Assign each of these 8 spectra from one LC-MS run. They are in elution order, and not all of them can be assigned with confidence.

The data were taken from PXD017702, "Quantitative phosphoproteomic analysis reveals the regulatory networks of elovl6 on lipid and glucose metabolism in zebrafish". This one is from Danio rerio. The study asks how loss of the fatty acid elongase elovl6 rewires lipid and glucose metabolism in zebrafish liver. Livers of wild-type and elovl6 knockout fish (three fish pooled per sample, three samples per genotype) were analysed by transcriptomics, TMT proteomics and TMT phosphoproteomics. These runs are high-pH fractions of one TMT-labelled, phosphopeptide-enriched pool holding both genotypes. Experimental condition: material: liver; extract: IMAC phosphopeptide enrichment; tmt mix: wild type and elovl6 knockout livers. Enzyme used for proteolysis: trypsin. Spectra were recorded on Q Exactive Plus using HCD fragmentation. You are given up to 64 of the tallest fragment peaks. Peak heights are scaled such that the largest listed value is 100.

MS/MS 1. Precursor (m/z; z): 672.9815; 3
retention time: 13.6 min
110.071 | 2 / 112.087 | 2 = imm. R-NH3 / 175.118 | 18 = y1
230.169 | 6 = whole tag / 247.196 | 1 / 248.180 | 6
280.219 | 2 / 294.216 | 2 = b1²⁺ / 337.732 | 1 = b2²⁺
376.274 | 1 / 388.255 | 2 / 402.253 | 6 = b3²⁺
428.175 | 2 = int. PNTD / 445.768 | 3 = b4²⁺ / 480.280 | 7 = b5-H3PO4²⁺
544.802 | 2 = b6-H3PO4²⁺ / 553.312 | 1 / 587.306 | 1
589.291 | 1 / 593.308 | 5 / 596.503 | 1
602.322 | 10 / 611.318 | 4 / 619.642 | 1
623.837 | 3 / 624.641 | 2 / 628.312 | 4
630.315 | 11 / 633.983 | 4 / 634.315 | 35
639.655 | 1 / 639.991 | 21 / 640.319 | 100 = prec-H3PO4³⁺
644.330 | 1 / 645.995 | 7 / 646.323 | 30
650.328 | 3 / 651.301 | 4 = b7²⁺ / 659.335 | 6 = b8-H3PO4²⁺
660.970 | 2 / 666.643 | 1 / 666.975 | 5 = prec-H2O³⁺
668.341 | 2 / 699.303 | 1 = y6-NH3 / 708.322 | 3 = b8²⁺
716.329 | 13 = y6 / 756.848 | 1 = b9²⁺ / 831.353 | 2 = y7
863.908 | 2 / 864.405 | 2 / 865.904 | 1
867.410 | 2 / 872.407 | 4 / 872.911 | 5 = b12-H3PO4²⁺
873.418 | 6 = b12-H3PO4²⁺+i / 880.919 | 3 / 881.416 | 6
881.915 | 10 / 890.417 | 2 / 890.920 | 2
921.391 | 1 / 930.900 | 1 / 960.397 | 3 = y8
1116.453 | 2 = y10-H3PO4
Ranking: {"[+229.1629]-K[+229.1629]SESS[+79.9663]EDNPNTDR": "95%"}
Molecular formula: C72[13C]8H132N21[15N]2O35P
Theoretical neutral mass: 2015.9203 Da
Share of listed intensity explained: 50%
Measured neutral mass: 2015.923 Da

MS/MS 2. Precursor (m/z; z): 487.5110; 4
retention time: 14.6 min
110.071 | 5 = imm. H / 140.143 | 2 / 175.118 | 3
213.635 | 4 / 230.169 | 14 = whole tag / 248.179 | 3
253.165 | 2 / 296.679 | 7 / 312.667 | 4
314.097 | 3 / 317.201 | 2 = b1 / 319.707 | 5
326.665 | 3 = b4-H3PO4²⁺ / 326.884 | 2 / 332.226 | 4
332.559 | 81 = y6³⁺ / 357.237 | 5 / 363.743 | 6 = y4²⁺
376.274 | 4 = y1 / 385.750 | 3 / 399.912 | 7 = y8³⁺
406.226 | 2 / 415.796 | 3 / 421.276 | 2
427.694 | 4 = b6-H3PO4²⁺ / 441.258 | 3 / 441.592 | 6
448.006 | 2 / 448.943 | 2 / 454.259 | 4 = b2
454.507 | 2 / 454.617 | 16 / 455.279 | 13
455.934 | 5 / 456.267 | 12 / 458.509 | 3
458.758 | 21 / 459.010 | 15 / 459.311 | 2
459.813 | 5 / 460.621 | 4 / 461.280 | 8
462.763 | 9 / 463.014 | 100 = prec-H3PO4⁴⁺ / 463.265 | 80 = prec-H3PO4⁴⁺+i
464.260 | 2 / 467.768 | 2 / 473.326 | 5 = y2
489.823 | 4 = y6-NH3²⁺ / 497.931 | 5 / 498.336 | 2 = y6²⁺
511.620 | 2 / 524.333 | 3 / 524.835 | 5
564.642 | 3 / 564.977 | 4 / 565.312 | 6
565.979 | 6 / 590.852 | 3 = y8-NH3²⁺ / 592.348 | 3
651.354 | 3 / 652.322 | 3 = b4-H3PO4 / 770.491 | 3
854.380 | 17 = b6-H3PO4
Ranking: {"[+229.1629]-SHS[+79.9663]ESDIRPRPK[+229.1629]": "85%", "[+229.1629]-SHSES[+79.9663]DIRPRPK[+229.1629]": "15%"}
These differ only in where the modification sits.
Molecular formula: C74[13C]8H138N23[15N]2O27P
Theoretical neutral mass: 1946.0141 Da
Share of listed intensity explained: 60%
Measured neutral mass: 1946.015 Da

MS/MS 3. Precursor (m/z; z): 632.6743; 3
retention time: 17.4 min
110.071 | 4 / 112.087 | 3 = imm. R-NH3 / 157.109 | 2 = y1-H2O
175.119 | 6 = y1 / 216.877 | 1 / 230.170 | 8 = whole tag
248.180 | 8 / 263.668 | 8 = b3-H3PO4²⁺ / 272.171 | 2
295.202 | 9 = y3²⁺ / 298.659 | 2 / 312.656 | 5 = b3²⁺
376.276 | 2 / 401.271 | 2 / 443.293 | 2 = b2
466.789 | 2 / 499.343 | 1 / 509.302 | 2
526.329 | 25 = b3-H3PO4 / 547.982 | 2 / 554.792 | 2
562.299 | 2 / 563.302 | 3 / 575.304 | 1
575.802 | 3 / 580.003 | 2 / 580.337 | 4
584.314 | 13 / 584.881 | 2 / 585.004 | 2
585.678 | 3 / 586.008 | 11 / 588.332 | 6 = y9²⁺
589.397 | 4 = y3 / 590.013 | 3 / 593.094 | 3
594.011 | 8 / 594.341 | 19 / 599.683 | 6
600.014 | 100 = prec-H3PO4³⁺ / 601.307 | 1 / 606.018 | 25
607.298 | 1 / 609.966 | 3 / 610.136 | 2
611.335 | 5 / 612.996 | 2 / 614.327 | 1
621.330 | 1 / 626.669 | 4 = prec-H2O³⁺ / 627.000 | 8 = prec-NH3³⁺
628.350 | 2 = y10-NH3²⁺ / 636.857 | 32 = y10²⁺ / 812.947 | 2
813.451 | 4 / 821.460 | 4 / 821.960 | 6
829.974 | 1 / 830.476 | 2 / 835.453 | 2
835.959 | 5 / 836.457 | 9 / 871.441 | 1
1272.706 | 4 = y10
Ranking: {"[+229.1629]-GRT[+79.9663]PPSSSLDK[+229.1629]GR": "90%"}
Molecular formula: C71[13C]8H137N22[15N]2O27P
Theoretical neutral mass: 1895.0032 Da
Share of listed intensity explained: 54%
Measured neutral mass: 1895.001 Da

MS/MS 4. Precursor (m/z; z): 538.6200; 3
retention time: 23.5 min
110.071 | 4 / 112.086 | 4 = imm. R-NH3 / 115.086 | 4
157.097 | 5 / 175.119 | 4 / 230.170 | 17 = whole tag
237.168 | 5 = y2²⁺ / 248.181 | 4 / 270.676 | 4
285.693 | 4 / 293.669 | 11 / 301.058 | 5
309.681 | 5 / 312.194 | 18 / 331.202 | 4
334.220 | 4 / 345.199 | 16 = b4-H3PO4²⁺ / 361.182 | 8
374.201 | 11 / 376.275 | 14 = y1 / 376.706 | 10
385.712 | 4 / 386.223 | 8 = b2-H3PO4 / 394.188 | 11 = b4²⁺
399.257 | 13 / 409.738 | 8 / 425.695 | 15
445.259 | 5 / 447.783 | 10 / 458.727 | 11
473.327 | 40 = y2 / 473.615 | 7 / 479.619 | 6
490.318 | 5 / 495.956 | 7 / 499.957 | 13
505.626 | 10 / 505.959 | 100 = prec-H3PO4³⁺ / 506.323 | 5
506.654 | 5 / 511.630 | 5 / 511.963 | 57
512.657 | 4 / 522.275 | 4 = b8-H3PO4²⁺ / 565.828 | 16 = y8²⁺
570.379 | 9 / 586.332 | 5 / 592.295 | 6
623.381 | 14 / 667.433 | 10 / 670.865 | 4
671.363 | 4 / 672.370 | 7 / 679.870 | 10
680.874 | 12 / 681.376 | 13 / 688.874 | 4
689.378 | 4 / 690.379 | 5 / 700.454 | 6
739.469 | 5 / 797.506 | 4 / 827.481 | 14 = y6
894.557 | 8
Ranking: {"[+229.1629]-SS[+79.9663]FRPGAEPK[+229.1629]": "55%", "[+229.1629]-S[+79.9663]SFRPGAEPK[+229.1629]": "35%"}
These differ only in where the modification sits.
Measured neutral mass: 1612.838 Da

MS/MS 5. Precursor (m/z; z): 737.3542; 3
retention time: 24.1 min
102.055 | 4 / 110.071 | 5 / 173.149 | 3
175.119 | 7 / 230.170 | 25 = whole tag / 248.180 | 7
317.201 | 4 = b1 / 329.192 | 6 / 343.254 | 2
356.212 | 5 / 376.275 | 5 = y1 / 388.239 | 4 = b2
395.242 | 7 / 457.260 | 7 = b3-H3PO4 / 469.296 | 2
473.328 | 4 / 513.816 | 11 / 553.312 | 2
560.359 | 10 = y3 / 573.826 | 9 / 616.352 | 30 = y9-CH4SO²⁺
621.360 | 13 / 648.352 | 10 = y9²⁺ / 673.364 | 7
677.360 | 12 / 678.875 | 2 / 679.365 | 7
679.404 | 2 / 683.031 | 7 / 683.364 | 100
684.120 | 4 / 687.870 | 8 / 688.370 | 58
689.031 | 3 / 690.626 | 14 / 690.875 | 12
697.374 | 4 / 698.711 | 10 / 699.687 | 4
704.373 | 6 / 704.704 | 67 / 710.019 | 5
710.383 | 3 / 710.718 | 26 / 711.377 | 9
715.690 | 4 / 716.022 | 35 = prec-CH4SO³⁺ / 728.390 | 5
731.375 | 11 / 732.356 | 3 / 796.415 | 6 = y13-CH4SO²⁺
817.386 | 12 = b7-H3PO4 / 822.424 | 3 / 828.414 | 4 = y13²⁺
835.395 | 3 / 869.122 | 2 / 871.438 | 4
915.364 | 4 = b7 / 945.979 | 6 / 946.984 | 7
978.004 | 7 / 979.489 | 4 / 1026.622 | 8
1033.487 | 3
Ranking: {"[+229.1629]-SAS[+79.9663]SASDM[+15.9949]PSTFRPSK[+229.1629]": "80%", "[+229.1629]-SASS[+79.9663]ASDM[+15.9949]PSTFRPSK[+229.1629]": "5%", "something unlisted": "15%"}
These differ only in where the modification sits.
Measured neutral mass: 2209.041 Da

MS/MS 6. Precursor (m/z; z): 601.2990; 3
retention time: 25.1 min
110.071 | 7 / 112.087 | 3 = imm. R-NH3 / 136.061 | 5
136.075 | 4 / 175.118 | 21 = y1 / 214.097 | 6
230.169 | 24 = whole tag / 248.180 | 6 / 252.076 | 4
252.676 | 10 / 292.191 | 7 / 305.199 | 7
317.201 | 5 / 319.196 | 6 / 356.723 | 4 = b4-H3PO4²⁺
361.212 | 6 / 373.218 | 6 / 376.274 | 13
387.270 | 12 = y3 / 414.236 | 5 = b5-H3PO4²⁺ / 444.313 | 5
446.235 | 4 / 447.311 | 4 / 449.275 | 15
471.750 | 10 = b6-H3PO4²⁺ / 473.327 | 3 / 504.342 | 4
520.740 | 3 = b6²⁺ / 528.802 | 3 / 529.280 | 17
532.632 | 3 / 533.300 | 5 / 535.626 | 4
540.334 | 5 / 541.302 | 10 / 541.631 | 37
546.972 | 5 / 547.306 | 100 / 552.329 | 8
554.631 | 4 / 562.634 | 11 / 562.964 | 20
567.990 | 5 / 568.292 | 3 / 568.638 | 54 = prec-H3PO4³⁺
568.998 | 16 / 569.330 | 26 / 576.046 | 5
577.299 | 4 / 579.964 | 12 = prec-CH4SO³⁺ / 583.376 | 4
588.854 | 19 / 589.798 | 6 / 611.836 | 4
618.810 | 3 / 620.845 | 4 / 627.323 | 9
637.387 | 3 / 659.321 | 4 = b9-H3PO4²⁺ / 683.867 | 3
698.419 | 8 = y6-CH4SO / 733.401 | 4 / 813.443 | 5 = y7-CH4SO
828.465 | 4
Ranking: {"[+229.1629]-TRS[+79.9663]RDDLM[+15.9949]DLVR": "55%", "[+229.1629]-T[+79.9663]RSRDDLM[+15.9949]DLVR": "30%"}
These differ only in where the modification sits.
Measured neutral mass: 1800.875 Da

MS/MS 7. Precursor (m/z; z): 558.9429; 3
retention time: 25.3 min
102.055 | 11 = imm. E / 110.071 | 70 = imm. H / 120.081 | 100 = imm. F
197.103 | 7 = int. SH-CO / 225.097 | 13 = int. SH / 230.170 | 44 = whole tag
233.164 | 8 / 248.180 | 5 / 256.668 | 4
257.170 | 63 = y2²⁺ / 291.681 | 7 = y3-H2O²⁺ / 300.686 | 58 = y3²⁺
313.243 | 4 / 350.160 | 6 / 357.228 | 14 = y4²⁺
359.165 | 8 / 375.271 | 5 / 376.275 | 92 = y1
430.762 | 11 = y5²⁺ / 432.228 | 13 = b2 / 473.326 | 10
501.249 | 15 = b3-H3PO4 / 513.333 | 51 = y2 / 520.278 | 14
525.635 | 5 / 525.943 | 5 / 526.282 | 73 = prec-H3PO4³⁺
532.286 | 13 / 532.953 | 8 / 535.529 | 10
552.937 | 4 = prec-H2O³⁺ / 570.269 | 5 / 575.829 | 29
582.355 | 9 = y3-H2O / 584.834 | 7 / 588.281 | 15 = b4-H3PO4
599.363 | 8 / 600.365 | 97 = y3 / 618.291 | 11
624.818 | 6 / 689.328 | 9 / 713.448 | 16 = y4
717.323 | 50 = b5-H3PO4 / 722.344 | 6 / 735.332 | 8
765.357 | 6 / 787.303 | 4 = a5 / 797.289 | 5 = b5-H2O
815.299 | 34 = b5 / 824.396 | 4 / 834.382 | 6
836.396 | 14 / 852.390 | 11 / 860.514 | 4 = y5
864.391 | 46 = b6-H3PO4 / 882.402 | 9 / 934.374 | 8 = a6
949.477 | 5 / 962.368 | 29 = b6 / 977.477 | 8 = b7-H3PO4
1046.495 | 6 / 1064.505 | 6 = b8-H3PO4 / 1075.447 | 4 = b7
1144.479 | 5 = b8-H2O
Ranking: {"[+229.1629]-SDS[+79.9663]SEFISHK[+229.1629]": "85%", "[+229.1629]-SDSS[+79.9663]EFISHK[+229.1629]": "10%"}
These differ only in where the modification sits.
Molecular formula: C64[13C]8H114N15[15N]2O26P
Theoretical neutral mass: 1673.8068 Da
Share of listed intensity explained: 79%
Measured neutral mass: 1673.807 Da

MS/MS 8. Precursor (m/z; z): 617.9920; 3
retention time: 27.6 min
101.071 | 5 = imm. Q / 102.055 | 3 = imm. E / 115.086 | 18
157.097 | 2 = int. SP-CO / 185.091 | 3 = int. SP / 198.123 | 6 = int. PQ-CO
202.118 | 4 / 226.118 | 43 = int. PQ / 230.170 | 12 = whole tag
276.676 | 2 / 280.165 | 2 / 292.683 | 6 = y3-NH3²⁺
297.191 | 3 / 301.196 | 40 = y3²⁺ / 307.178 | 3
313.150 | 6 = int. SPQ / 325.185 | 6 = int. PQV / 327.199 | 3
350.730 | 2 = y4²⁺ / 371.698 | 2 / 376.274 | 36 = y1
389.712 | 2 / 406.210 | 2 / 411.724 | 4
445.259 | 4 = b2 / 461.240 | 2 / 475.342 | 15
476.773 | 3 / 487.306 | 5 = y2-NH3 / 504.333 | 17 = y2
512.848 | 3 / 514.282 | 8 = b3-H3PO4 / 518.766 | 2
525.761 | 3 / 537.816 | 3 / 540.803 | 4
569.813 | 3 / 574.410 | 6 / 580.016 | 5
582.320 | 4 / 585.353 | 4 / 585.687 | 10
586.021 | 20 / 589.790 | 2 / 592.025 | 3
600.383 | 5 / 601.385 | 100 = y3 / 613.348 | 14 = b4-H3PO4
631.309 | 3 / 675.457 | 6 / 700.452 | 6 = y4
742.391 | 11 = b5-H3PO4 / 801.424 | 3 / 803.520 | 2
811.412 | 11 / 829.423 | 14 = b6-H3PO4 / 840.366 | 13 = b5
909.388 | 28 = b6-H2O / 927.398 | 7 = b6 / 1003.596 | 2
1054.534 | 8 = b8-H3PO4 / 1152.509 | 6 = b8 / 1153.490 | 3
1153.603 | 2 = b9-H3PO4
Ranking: {"[+229.1629]-TNS[+79.9663]VESPQVPQK[+229.1629]": "98%"}
Molecular formula: C71[13C]8H133N18[15N]2O28P
Theoretical neutral mass: 1850.9545 Da
Share of listed intensity explained: 71%
Measured neutral mass: 1850.954 Da